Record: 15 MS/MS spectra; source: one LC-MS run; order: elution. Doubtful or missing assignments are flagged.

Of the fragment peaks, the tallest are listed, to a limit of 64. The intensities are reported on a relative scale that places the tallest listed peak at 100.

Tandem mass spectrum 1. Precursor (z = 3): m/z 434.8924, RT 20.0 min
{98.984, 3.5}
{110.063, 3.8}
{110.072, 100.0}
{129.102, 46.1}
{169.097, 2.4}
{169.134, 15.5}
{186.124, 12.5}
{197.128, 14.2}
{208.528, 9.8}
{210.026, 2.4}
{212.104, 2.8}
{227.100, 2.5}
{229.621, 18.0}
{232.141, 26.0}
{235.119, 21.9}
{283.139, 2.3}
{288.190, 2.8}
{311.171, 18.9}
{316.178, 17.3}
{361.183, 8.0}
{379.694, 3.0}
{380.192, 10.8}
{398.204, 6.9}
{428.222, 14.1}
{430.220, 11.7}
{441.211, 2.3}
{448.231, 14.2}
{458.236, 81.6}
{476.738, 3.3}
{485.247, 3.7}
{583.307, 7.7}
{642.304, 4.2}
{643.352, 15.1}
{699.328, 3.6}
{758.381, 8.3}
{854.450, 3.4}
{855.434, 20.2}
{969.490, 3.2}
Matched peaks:
* 232.141 = y2
* 361.183 = y3
* 458.236 = y4
* 229.621 = y4 2+
* 643.352 = y6
* 758.381 = y7
* 379.694 = y7 2+
* 855.434 = y8
* 428.222 = y8 2+
* 969.490 = y9
* 485.247 = y9 2+
* 583.307 = y11 2+
* 235.119 = b2
* 448.231 = b4
* 441.211 = y4-NH3
* 316.178 = b3-H2O
* 430.220 = b4-H2O
* 642.304 = b6-H2O
* 699.328 = b7-H2O
* 169.134 = internal PV-CO
* 186.124 = internal GK
* 197.128 = internal PV
* 212.104 = internal NP
* 311.171 = internal PVN
* 398.204 = internal PN(+0.98)GK
* 110.072 = Imm-H
Suggested sequence: HPVNPN(+0.98)GKPEGR
Estimated confidence: 99%
Modified residues: deamidation on N6
From protein: Large ribosomal subunit protein uL2 (rplB, A0A9R0NRE5)
Species: Amycolatopsis mediterranei

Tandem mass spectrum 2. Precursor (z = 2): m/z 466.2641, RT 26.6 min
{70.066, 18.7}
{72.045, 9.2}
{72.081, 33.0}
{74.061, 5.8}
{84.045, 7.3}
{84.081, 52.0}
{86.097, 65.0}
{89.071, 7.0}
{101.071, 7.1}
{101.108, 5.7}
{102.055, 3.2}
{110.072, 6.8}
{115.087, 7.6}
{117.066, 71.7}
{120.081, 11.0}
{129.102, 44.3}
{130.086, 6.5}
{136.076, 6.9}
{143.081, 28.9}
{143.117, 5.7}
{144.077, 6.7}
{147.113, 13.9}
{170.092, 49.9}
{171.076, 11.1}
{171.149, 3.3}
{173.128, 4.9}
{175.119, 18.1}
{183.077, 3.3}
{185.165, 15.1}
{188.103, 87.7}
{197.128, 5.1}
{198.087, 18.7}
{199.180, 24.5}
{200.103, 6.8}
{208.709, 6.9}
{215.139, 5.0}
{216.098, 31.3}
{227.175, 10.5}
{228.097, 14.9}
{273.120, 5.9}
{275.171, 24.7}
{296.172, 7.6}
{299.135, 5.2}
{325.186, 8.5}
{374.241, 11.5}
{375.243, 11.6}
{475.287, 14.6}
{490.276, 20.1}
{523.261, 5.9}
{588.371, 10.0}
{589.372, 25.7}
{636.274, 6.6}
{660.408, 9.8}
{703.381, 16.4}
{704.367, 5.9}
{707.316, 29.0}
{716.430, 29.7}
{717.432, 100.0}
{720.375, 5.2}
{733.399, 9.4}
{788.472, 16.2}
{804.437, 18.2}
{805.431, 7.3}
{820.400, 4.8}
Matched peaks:
* 147.113 = y1
* 275.171 = y3
* 374.241 = y4
* 475.287 = y5
* 588.371 = y6
* 716.430 = y8
* 216.098 = b2
* 273.120 = b3
* 129.102 = y1-H2O
* 130.086 = y1-NH3
* 198.087 = b2-H2O
* 117.066 = a1
* 188.103 = a2
* 200.103 = internal AGA
* 72.081 = Imm-V
* 74.061 = Imm-T
* 84.081 = Imm-K-NH3
* 86.097 = Imm-L/I
* 101.108 = Imm-K
Suggested sequence: (+57.02)-SAGALTVGAK
Estimated confidence: 70%

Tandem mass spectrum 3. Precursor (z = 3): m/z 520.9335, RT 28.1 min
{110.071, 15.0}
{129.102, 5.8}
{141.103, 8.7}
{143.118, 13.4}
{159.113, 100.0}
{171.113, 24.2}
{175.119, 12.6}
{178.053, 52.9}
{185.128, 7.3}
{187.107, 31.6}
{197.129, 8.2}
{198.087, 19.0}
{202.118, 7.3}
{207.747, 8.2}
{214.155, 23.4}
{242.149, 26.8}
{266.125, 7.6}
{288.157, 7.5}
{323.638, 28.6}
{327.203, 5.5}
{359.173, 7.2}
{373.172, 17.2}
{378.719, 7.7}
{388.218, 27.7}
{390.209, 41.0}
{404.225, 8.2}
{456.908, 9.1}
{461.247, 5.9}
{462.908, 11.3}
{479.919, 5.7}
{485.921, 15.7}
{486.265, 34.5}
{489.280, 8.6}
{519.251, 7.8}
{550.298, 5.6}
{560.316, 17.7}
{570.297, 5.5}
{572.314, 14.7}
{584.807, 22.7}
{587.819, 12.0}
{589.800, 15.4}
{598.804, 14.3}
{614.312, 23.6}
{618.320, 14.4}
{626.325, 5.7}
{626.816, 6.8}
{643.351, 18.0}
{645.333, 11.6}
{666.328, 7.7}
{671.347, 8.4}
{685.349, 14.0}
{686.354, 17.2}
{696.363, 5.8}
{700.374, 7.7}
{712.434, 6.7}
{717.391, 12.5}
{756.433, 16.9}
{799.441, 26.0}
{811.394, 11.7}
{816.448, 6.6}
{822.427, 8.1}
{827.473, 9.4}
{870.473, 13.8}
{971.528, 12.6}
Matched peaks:
* 175.119 = y1
* 404.225 = y4
* 519.251 = y5
* 618.320 = y6
* 717.391 = y7
* 266.125 = b2
* 323.638 = b5 2+
* 373.172 = b6 2+
* 110.071 = Imm-H
Suggested sequence: H(+57.02)AQHDVVVVDTAGR
Estimated confidence: 35%
Could also be: HAQH(+57.02)DVVVVDTAGR, probability 20%; (+57.02)-HAQHDVVVVDTAGR, probability 15%

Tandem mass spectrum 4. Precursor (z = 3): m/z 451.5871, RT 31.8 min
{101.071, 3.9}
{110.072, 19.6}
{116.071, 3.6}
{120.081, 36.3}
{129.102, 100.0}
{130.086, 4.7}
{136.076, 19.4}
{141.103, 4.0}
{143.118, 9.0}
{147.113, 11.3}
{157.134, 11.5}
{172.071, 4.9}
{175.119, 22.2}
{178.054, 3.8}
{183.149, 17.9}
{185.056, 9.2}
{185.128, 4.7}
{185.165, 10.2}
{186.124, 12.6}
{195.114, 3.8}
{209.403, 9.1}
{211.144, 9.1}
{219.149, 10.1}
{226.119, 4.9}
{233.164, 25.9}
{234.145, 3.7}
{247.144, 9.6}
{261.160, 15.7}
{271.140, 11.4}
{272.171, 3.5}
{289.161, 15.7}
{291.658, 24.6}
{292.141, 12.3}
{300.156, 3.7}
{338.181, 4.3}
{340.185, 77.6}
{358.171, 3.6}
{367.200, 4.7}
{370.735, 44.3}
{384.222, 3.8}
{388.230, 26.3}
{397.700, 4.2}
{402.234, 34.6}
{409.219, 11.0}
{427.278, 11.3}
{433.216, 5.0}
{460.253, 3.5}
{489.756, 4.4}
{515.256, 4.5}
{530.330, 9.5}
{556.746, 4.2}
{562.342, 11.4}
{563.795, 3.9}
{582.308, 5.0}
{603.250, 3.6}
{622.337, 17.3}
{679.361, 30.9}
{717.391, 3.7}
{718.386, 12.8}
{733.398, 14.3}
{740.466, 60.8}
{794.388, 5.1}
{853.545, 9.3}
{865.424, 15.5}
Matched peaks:
* 175.119 = y1
* 289.161 = y3
* 388.230 = y4
* 582.308 = y5
* 291.658 = y5 2+
* 679.361 = y6
* 340.185 = y6 2+
* 794.388 = y7
* 397.700 = y7 2+
* 865.424 = y8
* 433.216 = y8 2+
* 489.756 = y9 2+
* 211.144 = b2-NH3
* 300.156 = internal LAD
* 110.072 = Imm-H
* 120.081 = Imm-F
Suggested sequence: KVFLADPH(+57.02)VGGR
Estimated confidence: 90%
Modified residues: carbamidomethylation on H8
From protein: Glucose-6-phosphate isomerase (RAM_14265, A0A9R0NVF2)
Species: Amycolatopsis mediterranei

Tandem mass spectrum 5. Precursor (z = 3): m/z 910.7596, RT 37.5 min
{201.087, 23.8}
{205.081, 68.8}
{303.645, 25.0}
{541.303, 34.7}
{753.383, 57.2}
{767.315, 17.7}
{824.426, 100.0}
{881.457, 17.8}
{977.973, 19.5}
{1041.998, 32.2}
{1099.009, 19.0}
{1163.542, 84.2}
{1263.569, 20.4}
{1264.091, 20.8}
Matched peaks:
* 205.081 = y2
* 541.303 = b5
* 753.383 = b7
* 824.426 = b8
* 977.973 = b19 2+
* 1041.998 = b20 2+
* 1099.009 = b22 2+
* 1163.542 = b23 2+
* 1263.569 = b25 2+
Suggested sequence: RPSSIPDAPPVSIGAGH(+57.02)EEQGGEAEGE
Estimated confidence: 15%
Could also be: RPSSIPDAPPVSIGAGHE(+57.02)EQGGEAEGE, probability 10%; RPSSIPDAPPVSIGAGHEE(+57.02)QGGEAEGE, probability 10%

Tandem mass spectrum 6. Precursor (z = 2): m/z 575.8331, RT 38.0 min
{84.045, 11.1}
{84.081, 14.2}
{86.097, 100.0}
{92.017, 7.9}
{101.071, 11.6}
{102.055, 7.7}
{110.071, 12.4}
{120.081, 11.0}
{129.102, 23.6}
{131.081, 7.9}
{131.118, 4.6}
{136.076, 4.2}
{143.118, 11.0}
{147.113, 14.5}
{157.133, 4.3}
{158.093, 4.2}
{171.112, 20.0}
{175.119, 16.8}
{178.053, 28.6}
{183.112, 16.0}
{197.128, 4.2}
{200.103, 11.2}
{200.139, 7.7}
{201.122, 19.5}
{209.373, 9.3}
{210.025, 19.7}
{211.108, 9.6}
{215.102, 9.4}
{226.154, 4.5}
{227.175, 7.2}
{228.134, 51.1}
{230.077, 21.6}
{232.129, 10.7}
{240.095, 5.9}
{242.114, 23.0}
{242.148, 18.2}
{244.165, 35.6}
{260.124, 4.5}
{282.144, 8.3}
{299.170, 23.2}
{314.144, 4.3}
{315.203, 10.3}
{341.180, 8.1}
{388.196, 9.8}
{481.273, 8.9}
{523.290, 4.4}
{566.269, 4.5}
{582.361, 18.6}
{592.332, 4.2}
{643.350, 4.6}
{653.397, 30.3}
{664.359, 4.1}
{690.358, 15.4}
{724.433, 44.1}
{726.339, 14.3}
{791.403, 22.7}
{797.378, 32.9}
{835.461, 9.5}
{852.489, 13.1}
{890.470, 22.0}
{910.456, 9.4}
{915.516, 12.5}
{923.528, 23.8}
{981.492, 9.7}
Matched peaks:
* 147.113 = y1
* 244.165 = y2
* 315.203 = y3
* 582.361 = y6
* 653.397 = y7
* 724.433 = y8
* 852.489 = y9
* 923.528 = y10
* 228.134 = b2
* 299.170 = b3
* 129.102 = y1-H2O
* 226.154 = y2-H2O
* 835.461 = y9-NH3
* 211.108 = b2-NH3
* 282.144 = b3-NH3
* 890.470 = b10-NH3
* 200.139 = a2
* 200.103 = internal AQ
* 314.144 = internal NAQ
* 84.045 = Imm-Q-NH3
* 84.081 = Imm-K-NH3
* 86.097 = Imm-L/I
* 101.071 = Imm-Q
Suggested sequence: LNAQAAGPLAPK
Estimated confidence: 99%
Modified residues: none
From protein: Acyl carrier protein (RAM_01065, A0A9R0NQE3)
Species: Amycolatopsis mediterranei
Termini: one end was not made by the enzyme

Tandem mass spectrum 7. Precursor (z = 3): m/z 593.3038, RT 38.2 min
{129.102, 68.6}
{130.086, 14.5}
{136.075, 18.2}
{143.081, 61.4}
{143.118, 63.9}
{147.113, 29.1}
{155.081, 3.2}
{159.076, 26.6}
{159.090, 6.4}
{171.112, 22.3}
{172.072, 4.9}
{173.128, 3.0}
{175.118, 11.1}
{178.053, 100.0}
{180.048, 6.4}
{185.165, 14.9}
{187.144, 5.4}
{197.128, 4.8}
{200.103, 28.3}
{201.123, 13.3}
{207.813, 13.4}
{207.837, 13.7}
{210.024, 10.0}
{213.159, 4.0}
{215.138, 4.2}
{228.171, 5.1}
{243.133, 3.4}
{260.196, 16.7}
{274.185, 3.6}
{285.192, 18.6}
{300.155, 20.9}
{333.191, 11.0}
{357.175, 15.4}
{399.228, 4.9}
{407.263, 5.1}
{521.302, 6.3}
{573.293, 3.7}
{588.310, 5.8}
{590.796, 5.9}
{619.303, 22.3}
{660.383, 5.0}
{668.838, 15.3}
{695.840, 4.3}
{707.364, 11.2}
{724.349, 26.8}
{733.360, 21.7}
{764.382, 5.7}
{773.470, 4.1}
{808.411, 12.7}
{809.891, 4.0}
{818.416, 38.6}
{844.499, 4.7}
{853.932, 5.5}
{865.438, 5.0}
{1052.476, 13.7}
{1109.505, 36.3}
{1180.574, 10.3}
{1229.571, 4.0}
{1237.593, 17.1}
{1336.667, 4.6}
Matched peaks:
* 147.113 = y1
* 260.196 = y2
* 407.263 = y3
* 521.302 = y4
* 707.364 = y6
* 808.411 = y7
* 1109.505 = y9
* 1237.593 = y10
* 619.303 = y10 2+
* 1336.667 = y11
* 668.838 = y11 2+
* 733.360 = y12 2+
* 818.416 = y14 2+
* 853.932 = y15 2+
* 143.081 = b2
* 200.103 = b3
* 129.102 = y1-H2O
* 130.086 = y1-NH3
* 724.349 = y12-H2O 2+
* 809.891 = y14-NH3 2+
* 300.155 = internal GIE
Suggested sequence: AAGIEVKD(+57.02)ETDANFLK
Estimated confidence: 25%
Could also be: AAGIEVKDE(+57.02)TDANFLK, probability 25%; AAGIEVKDETD(+57.02)ANFLK, probability 20%

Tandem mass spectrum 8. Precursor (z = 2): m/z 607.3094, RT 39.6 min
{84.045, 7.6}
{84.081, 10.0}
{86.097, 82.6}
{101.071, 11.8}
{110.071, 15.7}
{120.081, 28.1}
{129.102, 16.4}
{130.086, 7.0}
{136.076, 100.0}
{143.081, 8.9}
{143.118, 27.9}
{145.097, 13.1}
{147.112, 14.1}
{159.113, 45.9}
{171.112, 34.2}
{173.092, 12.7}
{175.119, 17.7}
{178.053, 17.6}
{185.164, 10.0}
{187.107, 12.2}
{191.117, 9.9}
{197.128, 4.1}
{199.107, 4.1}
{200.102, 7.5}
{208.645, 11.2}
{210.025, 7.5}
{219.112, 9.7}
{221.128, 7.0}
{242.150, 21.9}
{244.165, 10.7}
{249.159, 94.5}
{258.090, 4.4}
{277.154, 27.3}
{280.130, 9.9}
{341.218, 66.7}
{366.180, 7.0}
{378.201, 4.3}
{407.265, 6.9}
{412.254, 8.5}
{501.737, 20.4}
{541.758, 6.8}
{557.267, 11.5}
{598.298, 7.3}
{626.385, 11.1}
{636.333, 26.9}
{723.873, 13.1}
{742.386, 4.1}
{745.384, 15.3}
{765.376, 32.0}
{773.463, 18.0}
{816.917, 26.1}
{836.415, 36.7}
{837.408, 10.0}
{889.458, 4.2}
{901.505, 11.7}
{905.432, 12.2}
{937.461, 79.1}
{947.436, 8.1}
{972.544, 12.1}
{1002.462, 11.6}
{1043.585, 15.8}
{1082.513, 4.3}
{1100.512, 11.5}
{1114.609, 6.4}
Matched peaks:
* 147.112 = y1
* 407.265 = y3
* 636.333 = y5
* 765.376 = y6
* 836.415 = y7
* 937.461 = y8
* 1100.512 = y9
* 277.154 = b2
* 378.201 = b3
* 129.102 = y1-H2O
* 130.086 = y1-NH3
* 1082.513 = y9-H2O
* 541.758 = y9-H2O 2+
* 249.159 = a2
* 598.298 = p-H2O 2+
* 145.097 = internal TA-CO
* 173.092 = internal TA
* 84.045 = Imm-E-H2O
* 84.081 = Imm-K-NH3
* 86.097 = Imm-L/I
* 120.081 = Imm-F
* 136.076 = Imm-Y
Suggested sequence: LYTAEGD(+57.02)FLK
Estimated confidence: 70%

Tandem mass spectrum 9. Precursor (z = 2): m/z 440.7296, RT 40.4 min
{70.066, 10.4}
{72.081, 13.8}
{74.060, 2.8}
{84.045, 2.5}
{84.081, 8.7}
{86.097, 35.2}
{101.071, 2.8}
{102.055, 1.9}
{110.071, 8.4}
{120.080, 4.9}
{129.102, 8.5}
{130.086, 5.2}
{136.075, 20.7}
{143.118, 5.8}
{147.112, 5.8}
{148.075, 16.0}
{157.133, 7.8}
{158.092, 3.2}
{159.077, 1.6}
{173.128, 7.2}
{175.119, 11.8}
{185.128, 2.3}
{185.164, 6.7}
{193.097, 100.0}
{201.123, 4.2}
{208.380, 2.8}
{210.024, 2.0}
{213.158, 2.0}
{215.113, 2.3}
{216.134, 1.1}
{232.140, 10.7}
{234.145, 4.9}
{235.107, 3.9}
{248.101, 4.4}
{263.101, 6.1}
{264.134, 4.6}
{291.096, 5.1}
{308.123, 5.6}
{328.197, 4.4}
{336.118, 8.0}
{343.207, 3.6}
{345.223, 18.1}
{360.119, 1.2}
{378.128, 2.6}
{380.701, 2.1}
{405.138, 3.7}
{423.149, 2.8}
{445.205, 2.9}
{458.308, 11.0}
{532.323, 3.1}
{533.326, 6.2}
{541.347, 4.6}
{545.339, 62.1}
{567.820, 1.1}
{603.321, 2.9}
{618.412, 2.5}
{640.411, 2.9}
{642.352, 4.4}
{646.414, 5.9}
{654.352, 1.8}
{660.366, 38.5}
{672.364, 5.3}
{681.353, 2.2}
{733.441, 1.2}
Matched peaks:
* 175.119 = y1
* 232.140 = y2
* 345.223 = y3
* 458.308 = y4
* 545.339 = y5
* 660.366 = y6
* 336.118 = b2
* 423.149 = b3
* 158.092 = y1-NH3
* 215.113 = y2-NH3
* 328.197 = y3-NH3
* 642.352 = y6-H2O
* 405.138 = b3-H2O
* 193.097 = a1
* 308.123 = a2
* 173.128 = internal SI-CO
* 201.123 = internal SI
* 86.097 = Imm-L/I
* 136.075 = Imm-Y
Suggested sequence: (+57.02)-YDSILGR
Estimated confidence: 75%

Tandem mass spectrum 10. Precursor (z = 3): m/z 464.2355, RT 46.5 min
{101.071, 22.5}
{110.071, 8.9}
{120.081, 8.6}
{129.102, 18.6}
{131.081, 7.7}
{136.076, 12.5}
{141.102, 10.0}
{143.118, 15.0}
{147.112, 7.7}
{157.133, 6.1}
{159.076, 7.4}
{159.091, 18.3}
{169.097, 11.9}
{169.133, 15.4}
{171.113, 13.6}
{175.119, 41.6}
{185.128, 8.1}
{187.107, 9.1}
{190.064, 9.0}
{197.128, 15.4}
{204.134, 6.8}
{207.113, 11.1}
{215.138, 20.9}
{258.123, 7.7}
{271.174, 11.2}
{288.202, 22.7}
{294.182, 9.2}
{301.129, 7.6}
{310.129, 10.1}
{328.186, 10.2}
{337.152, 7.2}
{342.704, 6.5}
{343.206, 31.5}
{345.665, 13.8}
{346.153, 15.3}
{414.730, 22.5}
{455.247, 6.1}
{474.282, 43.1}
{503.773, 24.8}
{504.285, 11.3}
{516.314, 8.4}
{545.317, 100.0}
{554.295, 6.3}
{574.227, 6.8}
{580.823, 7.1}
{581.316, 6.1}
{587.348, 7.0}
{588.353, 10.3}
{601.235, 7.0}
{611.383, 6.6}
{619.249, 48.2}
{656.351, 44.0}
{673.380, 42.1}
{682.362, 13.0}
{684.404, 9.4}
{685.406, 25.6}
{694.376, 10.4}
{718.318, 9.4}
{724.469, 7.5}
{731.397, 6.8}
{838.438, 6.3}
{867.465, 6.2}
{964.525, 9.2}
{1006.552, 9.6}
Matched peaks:
* 175.119 = y1
* 288.202 = y2
* 474.282 = y3
* 545.317 = y4
* 673.380 = y5
* 346.153 = b3
* 619.249 = b5
* 310.129 = b5 2+
* 718.318 = b6
* 271.174 = y2-NH3
* 656.351 = y5-NH3
* 601.235 = b5-H2O
* 131.081 = internal GT-CO
* 159.076 = internal GT
* 258.123 = internal AW
* 101.071 = Imm-Q
* 159.091 = Imm-W
Suggested sequence: C(+57.02)KGTD(+57.02)VQAWIR
Estimated confidence: 35%
Could also be: (+57.02)-C(+57.02)KGTDVQAWIR, probability 30%

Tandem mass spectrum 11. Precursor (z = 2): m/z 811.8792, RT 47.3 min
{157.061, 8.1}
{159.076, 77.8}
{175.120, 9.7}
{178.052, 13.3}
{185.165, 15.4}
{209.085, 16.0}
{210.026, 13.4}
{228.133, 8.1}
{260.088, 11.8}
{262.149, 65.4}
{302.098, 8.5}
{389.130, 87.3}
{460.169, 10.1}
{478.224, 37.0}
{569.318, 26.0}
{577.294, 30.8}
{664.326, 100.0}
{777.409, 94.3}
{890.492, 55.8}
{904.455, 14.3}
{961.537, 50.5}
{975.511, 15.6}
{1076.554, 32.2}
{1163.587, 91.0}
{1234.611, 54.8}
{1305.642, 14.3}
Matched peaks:
* 175.120 = y1
* 262.149 = y2
* 478.224 = y4
* 577.294 = y5
* 664.326 = y6
* 777.409 = y7
* 890.492 = y8
* 961.537 = y9
* 1076.554 = y10
* 1163.587 = y11
* 1234.611 = y12
* 260.088 = b2
* 389.130 = b3
* 460.169 = b4
* 159.076 = internal AS
Suggested sequence: (+57.02)-SDEASDALLSVTDSR
Estimated confidence: 55%
Could also be: SD(+57.02)EASDALLSVTDSR, probability 15%

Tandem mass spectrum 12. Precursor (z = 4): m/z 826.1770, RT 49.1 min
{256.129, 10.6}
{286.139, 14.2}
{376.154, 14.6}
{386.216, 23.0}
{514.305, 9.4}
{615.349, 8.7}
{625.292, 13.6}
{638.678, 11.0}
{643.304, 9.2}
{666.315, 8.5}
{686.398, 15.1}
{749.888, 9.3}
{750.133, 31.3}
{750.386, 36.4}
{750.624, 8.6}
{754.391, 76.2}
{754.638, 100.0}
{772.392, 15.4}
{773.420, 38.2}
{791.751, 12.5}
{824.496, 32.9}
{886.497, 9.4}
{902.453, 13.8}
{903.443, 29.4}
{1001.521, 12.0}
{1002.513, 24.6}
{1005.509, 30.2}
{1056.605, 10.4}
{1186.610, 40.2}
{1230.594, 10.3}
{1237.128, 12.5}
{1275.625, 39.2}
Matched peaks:
* 386.216 = y3
* 514.305 = y4
* 615.349 = y5
* 686.398 = y6
* 773.420 = y7
* 886.497 = y8
* 1056.605 = y10
* 638.678 = y18 3+
* 1186.610 = y22 2+
* 1237.128 = y23 2+
* 1005.509 = y29 3+
* 286.139 = b3
Suggested sequence: DVAPGTNTATPVFDGAKEEELTGLLSATKPNR picked at isotope +2
Estimated confidence: 90%
Modified residues: none
From protein: DNA-directed RNA polymerase subunit beta (rpoB, Q9L637)
Species: Amycolatopsis mediterranei

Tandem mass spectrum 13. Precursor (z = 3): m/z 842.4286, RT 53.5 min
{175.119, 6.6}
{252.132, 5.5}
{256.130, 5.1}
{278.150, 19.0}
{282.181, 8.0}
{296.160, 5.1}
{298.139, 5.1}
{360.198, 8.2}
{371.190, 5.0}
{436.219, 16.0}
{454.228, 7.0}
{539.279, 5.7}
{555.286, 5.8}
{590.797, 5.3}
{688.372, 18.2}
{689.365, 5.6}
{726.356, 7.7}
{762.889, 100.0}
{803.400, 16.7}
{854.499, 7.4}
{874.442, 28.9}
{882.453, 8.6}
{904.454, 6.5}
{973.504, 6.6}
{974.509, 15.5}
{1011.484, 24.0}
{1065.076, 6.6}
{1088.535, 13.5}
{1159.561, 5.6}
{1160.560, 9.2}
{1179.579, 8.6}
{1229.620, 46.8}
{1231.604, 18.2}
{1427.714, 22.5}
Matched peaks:
* 175.119 = y1
* 360.198 = y3
* 688.372 = y6
* 803.400 = y7
* 874.442 = y8
* 973.504 = y9
* 1088.535 = y10
* 1159.561 = y11
* 726.356 = b7
* 882.453 = b9
* 1011.484 = b10
* 1179.579 = b12
* 282.181 = internal PAL
* 298.139 = internal EPA
* 371.190 = internal LAAD
* 539.279 = internal PALAAD
* 974.509 = y9 iso1
* 1160.560 = y11 iso1
Suggested sequence: C(+57.02)PGAQVIGVEPALAADVADSLQQGR picked at isotope +3
Estimated confidence: 99%
Modified residues: carbamidomethylation on C1
From protein: threonine ammonia-lyase (RAM_44045, A0A9R0UDT4)
Species: Amycolatopsis mediterranei

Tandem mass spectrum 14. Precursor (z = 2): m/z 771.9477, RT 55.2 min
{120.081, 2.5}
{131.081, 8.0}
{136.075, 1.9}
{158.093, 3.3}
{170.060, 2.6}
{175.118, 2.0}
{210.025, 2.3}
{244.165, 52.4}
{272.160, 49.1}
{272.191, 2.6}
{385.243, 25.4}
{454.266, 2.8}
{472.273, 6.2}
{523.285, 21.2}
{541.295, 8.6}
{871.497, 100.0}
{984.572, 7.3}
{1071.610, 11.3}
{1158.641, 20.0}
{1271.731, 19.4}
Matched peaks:
* 175.118 = y1
* 871.497 = y9
* 984.572 = y10
* 1071.610 = y11
* 1158.641 = y12
* 1271.731 = y13
* 272.160 = b2
* 385.243 = b3
* 472.273 = b4
* 158.093 = y1-NH3
* 454.266 = b4-H2O
* 541.295 = b5-H2O
* 131.081 = a1
* 244.165 = a2
Suggested sequence: (+57.02)-TLLSSIPGAAVTSIR
Estimated confidence: 35%

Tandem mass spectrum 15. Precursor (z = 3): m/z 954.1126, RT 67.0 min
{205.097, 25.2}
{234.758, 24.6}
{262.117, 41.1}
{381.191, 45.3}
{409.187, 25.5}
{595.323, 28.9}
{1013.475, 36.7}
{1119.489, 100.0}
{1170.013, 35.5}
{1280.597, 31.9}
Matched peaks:
* 1280.597 = y11
* 1013.475 = y19 2+
* 1119.489 = y21 2+
* 1170.013 = y22 2+
* 205.097 = b2
* 262.117 = b3
* 409.187 = b4
* 381.191 = a4
Suggested sequence: GFGFITPDNGGGDVFVHYSEIQGN(+0.98)GFK
Estimated confidence: 80%
Could also be: GFGFITPDN(+0.98)GGGDVFVHYSEIQGNGFK, probability 5%; GFGFITPDNGGGDVFVHYSEIQ(+0.98)GNGFK, probability 5%
From protein: Cold shock protein CspA (RAM_01740, A0A9R0NQM7)
Species: Amycolatopsis mediterranei

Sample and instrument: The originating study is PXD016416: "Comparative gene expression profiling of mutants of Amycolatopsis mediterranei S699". Organism of origin: Amycolatopsis mediterranei S699. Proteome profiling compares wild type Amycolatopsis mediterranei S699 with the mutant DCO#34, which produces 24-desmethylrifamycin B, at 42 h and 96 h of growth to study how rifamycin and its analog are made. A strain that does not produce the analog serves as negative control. The sample: material: cells. The enzyme used for digestion was trypsin. The instrument in this experiment was Q Exactive.